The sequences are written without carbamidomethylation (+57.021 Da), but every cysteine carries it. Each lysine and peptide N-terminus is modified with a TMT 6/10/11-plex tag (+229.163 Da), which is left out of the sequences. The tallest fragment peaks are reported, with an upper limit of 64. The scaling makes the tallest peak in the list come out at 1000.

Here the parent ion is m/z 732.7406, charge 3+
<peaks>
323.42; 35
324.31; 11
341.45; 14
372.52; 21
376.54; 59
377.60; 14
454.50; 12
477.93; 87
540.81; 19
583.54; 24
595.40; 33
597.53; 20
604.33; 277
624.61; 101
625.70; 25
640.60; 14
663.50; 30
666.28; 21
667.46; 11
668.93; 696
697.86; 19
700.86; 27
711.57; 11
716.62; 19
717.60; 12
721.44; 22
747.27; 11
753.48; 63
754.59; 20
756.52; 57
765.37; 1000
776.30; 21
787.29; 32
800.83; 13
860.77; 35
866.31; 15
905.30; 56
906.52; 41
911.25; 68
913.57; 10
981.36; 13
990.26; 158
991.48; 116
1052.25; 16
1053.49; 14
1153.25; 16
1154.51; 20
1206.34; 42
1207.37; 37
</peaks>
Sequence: AAPAGAPPQPQDLEFTK
Certainty: 99%
Theoretical neutral mass: 2195.1992 Da; Matched intensity: 50%; Source protein: Cytochrome b-c1 complex subunit 2, mitochondrial (UQCRC2, P22695); Location: 26-42; Taxon: Homo sapiens; Measured neutral mass: 2195.200 Da; Order taken from the database: A1-Q9, P10-L13
Labelled peaks:
y8^2	604.33
y3	624.61
y3 isotope	625.70
y4	753.48
y4 isotope	754.59
b7 or y11^2	765.37
b15^2	860.77
b16^2	911.25
b9	990.26

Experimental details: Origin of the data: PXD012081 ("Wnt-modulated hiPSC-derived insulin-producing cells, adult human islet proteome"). This one is from Homo sapiens. The study tests whether modulating Wnt signalling (WNT3A, WNT4, WNT5A, WNT5B, WNT5A plus WNT5B, or the tankyrase inhibitor G007-LK) helps hiPSC-derived stage 7 insulin-producing cells mature toward adult human islets. Cells from three hiPSC lines at stages S6, S7 day 7, S7 day 14 and Wnt-modulated S7 cells, together with pooled adult human islets, were compared by TMT 11-plex global proteomics. Each LC-MS run is one basic-pH fraction of a multiplexed pool, so each run holds all conditions. Sample conditions: run type: fraction series; material: hiPSC-derived pancreatic endocrine cells and adult pancreatic islets (mixed in TMT pool); extract: basic pH reversed-phase peptide fraction. Digestion enzyme: trypsin. Fragmentation was carried out by CID, with Orbitrap Fusion as the instrument. MS2 resolution: low (0.5 m/z tolerance).